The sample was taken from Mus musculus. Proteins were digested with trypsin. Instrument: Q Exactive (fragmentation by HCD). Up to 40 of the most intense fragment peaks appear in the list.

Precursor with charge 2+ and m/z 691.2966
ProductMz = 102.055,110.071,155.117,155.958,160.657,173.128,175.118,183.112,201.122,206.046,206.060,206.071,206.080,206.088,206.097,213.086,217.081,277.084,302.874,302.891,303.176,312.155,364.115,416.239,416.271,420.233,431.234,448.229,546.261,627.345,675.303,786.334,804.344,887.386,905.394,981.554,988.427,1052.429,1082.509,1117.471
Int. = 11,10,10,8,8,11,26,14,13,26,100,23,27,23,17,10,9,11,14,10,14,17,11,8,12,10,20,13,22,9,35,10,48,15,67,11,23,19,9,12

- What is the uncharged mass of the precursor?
  The neutral mass is 1380.579 Da, from (m/z − 1.00728) × 2.

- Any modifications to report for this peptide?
  Yes. To be listed: oxidation on M4 and deamidation on Q7.

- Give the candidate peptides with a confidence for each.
  LSEM[+15.9949]TEQ[+0.9840]DQQR (confident)

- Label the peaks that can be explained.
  {"102.055": "imm E", "173.128": "a2", "175.118": "y1", "183.112": "b2-H2O", "201.122": "b2", "217.081": "int(SE)", "277.084": "int(EM[+15.9949])", "303.176": "y2", "312.155": "b3-H2O", "364.115": "int(SEM[+15.9949])", "431.234": "y3", "546.261": "y4", "675.303": "y5", "786.334": "y6-H2O", "804.344": "y6", "887.386": "y7-H2O", "905.394": "y7", "988.427": "y8-CH4SO", "1052.429": "y8", "1117.471": "y9-CH4SO"}

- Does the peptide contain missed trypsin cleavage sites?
  Zero missed sites.

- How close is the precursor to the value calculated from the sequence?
  m/z calculated: 691.2986. Resulting error: -2.9 ppm.